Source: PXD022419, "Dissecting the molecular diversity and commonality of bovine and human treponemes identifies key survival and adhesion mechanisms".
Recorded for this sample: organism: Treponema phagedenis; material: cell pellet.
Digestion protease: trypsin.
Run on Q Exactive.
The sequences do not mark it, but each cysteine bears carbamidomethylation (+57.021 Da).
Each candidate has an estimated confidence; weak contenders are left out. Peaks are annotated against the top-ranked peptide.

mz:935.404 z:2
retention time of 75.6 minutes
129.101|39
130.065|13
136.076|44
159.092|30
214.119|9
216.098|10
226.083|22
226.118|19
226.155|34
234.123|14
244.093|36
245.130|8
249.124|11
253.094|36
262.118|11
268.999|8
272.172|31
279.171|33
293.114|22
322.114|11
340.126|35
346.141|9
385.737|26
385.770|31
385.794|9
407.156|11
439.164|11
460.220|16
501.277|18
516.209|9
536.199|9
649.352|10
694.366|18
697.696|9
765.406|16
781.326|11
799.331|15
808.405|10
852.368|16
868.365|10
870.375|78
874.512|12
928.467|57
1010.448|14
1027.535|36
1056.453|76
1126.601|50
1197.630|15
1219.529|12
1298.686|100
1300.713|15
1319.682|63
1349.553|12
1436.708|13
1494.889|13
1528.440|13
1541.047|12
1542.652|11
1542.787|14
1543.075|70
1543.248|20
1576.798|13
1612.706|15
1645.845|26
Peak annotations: 870.375: b8 | 1056.453: b9 | 136.076: immonium Y | 253.094: b2 | 340.126: b3 | 279.171: y2 | 159.092: immonium W | 852.368: b8-H2O | 460.220: int. PFSQ | 799.331: b7 | 1219.529: b10 | 781.326: b7-H2O | 322.114: b3-H2O | 407.156: int. YEN | 536.199: int. YENE
Candidate: DHSPFSQAWYENEFI (secure)
Modifications: none; Chemical formula: C87H112N20O27; Bonds covered: 7 of 14; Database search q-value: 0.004; Neutral mass: 1868.793 Da; Order not fixed by the main ion series: D1-H2, P4-Q7, E11-E13, F14-I15